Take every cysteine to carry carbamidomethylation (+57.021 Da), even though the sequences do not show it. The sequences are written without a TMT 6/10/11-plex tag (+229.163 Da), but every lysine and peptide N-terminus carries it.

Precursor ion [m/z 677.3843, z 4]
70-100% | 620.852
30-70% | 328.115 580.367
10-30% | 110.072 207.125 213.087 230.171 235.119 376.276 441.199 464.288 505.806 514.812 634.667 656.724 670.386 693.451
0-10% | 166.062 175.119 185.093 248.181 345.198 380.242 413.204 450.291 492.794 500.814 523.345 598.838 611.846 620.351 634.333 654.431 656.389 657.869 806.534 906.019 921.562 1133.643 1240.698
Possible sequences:
1. DKGPATPDVPHPDDLIGFK, probability 99%
Theoretical neutral mass: 2705.4997 Da | Mass error: +3.1 ppm | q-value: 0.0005 | Precursor neutral mass: 2705.508 Da
Matched peaks: 110.072: imm(H), 185.093: int PD-CO, 207.125: int PH-CO, 213.087: int PD, 230.171: tag ion, 235.119: int PH, 328.115: int PDD, 345.198: b1, 376.276: y1, 380.242: b3++, 413.204: int TPDV, 441.199: int PDDL, 464.288: b5++, 505.806: b6-H2O++, 514.812: b6++, 523.345: y2, 580.367: y3, 611.846: b8-H2O++, 620.852: b8++, 634.333: b14+++, 634.667: b14+++ M+1, 670.386: b9++, 693.451: y4, 806.534: y5, 921.562: y6, 1133.643: y8, 1240.698: b8

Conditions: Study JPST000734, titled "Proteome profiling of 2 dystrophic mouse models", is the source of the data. The sample was obtained from Mus musculus. The peptides result from digestion with trypsin. Acquisition details: instrument Q Exactive, fragmentation HCD.